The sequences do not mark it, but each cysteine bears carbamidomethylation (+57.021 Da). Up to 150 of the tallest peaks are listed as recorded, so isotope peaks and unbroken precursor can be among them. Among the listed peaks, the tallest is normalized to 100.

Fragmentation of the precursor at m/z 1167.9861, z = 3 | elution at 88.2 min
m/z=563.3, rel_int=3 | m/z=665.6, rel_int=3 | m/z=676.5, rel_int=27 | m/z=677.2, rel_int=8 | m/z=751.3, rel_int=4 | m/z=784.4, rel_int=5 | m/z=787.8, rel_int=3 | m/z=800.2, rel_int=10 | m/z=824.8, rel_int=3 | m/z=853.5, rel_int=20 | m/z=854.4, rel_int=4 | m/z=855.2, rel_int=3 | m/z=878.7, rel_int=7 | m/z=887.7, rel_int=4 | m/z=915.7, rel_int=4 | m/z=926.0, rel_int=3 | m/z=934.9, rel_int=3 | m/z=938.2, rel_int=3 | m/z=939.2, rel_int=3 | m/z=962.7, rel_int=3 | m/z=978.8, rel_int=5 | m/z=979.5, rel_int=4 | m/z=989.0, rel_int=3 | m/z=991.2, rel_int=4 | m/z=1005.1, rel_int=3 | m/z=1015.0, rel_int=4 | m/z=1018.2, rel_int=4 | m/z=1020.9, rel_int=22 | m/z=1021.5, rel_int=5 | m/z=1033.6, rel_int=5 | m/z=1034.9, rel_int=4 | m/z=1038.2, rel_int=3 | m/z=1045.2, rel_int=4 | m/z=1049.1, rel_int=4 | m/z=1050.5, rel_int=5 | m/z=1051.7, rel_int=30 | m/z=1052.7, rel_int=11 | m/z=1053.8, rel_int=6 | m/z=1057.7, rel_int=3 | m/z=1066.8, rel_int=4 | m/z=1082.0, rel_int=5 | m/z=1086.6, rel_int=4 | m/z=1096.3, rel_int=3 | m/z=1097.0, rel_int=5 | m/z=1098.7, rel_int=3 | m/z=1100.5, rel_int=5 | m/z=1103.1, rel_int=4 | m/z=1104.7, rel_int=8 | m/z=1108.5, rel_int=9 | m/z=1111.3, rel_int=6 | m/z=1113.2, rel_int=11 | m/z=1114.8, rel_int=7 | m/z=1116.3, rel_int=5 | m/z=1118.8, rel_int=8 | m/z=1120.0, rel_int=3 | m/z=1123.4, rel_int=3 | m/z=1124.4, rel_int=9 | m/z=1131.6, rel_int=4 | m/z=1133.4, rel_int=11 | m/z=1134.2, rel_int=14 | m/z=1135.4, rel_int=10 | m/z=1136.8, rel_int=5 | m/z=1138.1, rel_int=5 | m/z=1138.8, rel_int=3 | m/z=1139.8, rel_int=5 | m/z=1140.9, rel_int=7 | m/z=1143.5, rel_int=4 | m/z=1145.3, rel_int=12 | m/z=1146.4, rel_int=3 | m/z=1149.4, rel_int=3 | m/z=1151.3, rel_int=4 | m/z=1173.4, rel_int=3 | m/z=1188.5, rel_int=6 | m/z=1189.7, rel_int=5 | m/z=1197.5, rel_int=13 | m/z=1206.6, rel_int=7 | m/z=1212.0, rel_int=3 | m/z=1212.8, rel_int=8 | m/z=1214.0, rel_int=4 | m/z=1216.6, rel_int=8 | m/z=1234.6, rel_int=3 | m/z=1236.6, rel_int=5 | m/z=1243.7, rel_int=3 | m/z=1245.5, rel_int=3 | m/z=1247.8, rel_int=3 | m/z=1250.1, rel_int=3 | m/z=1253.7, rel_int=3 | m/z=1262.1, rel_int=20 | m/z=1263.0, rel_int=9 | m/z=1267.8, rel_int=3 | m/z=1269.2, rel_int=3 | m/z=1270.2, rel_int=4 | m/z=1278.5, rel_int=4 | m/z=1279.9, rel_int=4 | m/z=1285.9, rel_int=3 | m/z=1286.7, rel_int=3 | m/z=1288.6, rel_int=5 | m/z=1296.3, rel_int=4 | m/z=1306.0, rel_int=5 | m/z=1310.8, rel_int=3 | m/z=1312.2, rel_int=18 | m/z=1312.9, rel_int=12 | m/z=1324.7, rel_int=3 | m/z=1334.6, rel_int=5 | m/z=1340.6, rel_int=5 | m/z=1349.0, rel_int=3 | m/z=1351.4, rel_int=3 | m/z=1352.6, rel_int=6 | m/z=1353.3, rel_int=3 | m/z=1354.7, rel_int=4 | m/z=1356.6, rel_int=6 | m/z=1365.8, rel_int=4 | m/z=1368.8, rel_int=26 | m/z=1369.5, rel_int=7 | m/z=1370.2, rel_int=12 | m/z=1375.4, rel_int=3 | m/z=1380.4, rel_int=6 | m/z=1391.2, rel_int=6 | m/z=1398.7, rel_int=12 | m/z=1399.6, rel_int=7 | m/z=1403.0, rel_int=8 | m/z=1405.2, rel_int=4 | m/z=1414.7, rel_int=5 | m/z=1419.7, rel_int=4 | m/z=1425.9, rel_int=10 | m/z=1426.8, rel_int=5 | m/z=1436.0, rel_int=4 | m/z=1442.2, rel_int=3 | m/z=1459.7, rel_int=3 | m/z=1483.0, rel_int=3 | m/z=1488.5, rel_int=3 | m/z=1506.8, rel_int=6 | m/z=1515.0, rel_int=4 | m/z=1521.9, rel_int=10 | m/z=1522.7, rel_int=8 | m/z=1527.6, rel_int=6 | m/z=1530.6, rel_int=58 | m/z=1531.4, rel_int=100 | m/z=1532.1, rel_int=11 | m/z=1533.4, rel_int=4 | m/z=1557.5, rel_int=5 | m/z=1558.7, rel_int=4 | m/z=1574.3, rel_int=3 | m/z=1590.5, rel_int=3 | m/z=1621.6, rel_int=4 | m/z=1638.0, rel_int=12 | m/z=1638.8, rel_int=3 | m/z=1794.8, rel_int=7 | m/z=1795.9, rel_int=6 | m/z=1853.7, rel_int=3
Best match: LLDVPILLTEQ[Deamidated]YPEGLGPTVPELGAQGIRPVSK isolated at M+1 - about even, 40% / none of these - about even, 60%
Fragment assignments: y(13) 2+ (676.5); y(17) 2+ (853.5); y(21) 2+ (1051.7); y(22) 2+ (1133.4); y(23) 2+ (1197.5); y(24) 2+ (1262.1); y(25) 2+ (1312.9); y(27) 2+ (1425.9); y(29) 2+ (1530.6); y(29) 3+ (1020.9); y(31) 2+ (1638.0); y(29)-H2O 2+ (1521.9); b(21) 2+ or y(22)-H2O 2+ (1124.4)

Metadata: The sample was digested using trypsin. The peptide ions were fragmented by CID. The fragment scans are low resolution (about ±0.5 m/z).